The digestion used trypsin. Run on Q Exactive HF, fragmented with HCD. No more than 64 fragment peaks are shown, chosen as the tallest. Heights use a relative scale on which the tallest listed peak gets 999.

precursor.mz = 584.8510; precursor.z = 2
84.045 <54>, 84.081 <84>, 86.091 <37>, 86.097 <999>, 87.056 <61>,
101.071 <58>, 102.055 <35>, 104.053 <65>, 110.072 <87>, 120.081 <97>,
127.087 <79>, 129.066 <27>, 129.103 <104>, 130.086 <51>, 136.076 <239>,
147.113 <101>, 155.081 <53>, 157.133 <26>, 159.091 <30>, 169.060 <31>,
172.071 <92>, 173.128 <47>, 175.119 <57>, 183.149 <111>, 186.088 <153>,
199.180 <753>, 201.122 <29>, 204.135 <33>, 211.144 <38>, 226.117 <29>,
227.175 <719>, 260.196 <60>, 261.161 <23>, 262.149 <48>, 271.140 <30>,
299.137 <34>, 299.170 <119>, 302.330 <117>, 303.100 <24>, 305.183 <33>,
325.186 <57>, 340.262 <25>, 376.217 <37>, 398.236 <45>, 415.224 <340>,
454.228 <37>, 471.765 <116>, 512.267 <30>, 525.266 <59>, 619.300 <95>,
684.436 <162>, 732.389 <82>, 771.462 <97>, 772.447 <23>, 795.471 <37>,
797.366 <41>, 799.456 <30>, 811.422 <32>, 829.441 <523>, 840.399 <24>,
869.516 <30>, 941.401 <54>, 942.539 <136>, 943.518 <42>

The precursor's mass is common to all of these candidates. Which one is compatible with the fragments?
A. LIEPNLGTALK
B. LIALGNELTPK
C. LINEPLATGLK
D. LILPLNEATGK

Answer: D
b and y ion matches: 5 for A, 4 for B, 5 for C and 12 for D.

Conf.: very strong, 99%
Ion assignments: y1 = 147.113; y2 = 204.135; y3 = 305.183; y4 = 376.217; y6 = 619.300; y7 = 732.389; y8 = 829.441; y8(2+) = 415.224; y9 = 942.539; y9(2+) = 471.765; b2 = 227.175; b3 = 340.262; y1-H2O = 129.103; y1-NH3 = 130.086; y8-H2O = 811.422; a2 = 199.180; internal LP-CO = 183.149; internal LP = 211.144; internal PLN = 325.186; internal PLNE = 454.228; internal PLNEA = 525.266; imm(E-H2O) = 84.045; imm(K-NH3) = 84.081; imm(L/I) = 86.097; imm(N) = 87.056; imm(E) = 102.055